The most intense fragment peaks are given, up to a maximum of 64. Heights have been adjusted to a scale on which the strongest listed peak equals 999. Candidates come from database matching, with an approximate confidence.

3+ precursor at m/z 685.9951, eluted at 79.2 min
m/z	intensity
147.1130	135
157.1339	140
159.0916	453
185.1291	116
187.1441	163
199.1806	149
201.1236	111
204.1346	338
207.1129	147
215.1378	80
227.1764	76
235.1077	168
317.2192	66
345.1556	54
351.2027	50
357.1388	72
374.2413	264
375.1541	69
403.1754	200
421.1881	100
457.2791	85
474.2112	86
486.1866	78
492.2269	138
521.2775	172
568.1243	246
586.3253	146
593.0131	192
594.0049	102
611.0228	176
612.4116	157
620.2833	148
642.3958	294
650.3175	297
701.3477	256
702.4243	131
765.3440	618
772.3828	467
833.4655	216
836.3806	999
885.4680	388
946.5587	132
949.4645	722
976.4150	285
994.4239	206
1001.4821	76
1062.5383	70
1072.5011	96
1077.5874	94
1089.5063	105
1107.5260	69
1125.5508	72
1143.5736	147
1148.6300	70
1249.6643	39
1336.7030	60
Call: FSWAQGTDTILADEM(+15.99)GLGK, 0.99
Formula: C90H138N22O31S
Error: +0.8 ppm
Share of listed intensity explained: 74%
Bond coverage: 14 of 18
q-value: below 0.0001
Residues the ladder does not order: F1-S2, G6-T9
Ion assignments: 147.1130 -> y1 | 157.1339 -> LA-CO internal | 159.0916 -> imm W | 185.1291 -> LA internal | 187.1441 -> TI-CO internal | 199.1806 -> IL-CO internal | 204.1346 -> y2 | 207.1129 -> a2 | 215.1378 -> TI internal | 227.1764 -> IL internal | 235.1077 -> b2 | 317.2192 -> y3 | 345.1556 -> SWA internal | 374.2413 -> y4 | 375.1541 -> GTDT internal | 403.1754 -> b3-H2O | 421.1881 -> b3 | 457.2791 -> y5-CH4SO | 474.2112 -> b4-H2O | 492.2269 -> b4 | 521.2775 -> y5 | 620.2833 -> b5 | 650.3175 -> y6 | 701.3477 -> y7-CH4SO | 765.3440 -> y7 | 772.3828 -> y8-CH4SO | 836.3806 -> y8 | 885.4680 -> y9-CH4SO | 949.4645 -> y9 | 976.4150 -> b9-H2O | 994.4239 -> b9 | 1062.5383 -> y10 | 1089.5063 -> b10-H2O | 1107.5260 -> b10

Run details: Taxon: Mus musculus. Cleaved with trypsin. Instrument: Q Exactive HF-X, HCD.